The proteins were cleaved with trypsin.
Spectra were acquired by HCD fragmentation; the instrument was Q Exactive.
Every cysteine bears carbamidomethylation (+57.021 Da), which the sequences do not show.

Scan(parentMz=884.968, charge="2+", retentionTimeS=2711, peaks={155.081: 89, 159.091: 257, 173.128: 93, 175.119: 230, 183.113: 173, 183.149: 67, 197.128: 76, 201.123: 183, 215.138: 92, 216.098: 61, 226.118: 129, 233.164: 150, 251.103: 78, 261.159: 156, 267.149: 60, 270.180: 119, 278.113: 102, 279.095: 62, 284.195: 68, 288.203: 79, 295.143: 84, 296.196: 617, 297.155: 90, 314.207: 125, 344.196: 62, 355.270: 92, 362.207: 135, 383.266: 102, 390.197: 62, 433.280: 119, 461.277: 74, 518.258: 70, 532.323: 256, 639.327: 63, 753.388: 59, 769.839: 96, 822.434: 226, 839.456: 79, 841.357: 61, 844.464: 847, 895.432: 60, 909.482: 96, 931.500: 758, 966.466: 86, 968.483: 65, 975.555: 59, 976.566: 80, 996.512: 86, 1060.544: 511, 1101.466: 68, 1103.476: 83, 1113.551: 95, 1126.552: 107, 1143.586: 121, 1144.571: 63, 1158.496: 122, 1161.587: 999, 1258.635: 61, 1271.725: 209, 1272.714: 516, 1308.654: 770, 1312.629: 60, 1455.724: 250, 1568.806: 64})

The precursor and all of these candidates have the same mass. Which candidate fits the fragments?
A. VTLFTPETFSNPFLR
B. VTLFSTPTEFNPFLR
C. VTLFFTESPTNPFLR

C (VTLFFTESPTNPFLR). A count of matched b and y ions gives 9 for A, 9 for B and 13 for C.

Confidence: firm, 99%
Assignments: 173.13 (a2), 175.12 (y1), 183.11 (b2-H2O), 197.13 (internal TL-H2O), 201.12 (b2), 215.14 (internal TL), 216.10 (internal TN), 233.16 (internal LF-CO), 261.16 (internal LF), 267.15 (internal FF-CO), 288.20 (y2), 295.14 (internal FF), 296.20 (b3-H2O), 314.21 (b3), 344.20 (internal TLF-H2O), 362.21 (internal TLF), 433.28 (a4), 461.28 (b4), 532.32 (y4), 844.46 (y7), 931.50 (y8), 1060.54 (y9), 1143.59 (y10-H2O), 1144.57 (y10-NH3), 1161.59 (y10), 1308.65 (y11), 1455.72 (y12), 1568.81 (y13)
Further peaks fit a co-eluting peptide: WPLGWPVGGYPGPQGPYYCGAGADK (3+, m/z 884.07): 390.20 (y4), 518.26 (y6), 1101.47 (y10), 1113.55 (b10)